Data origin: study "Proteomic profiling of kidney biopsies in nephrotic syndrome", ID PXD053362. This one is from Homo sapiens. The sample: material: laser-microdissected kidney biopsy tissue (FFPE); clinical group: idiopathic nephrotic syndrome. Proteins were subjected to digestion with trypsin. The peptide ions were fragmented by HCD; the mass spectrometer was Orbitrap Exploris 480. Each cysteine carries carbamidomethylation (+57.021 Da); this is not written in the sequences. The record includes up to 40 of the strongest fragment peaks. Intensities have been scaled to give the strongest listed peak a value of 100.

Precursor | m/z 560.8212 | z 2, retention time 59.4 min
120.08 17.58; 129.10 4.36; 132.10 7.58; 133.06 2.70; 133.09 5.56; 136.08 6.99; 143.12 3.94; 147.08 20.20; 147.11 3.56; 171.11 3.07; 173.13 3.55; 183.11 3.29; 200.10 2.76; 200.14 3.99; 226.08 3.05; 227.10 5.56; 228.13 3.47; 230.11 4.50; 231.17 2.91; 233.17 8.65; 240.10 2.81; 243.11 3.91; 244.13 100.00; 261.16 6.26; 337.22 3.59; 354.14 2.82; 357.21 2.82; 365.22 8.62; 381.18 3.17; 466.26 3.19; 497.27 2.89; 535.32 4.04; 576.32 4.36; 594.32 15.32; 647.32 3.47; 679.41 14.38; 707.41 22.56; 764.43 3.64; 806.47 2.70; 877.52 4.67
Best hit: VAPPGLTQIPQ
ID confidence: 99%
Elemental formula: C51H85N13O15
Mass error: -0.9 ppm
Backbone bonds with an ion: 6 of 10
Peptide ends: one end was not made by the enzyme
Order taken from the database: V1-A2, G5-L6, T7-Q8
Explained peaks: 244.13 [y2+]; 147.08 [y1+]; 594.32 [internal PPGLTQ]; 365.22 [b4+]; 227.10 [y2-NH3+]; 877.52 [b9+]; 230.11 [internal TQ]; 535.32 [b6+]; 143.12 [a2+]; 764.43 [b8+]; 337.22 [a4+]; 466.26 [internal PPGLT]; 171.11 [b2+]; 497.27 [internal PGLTQ]; 357.21 [y3+]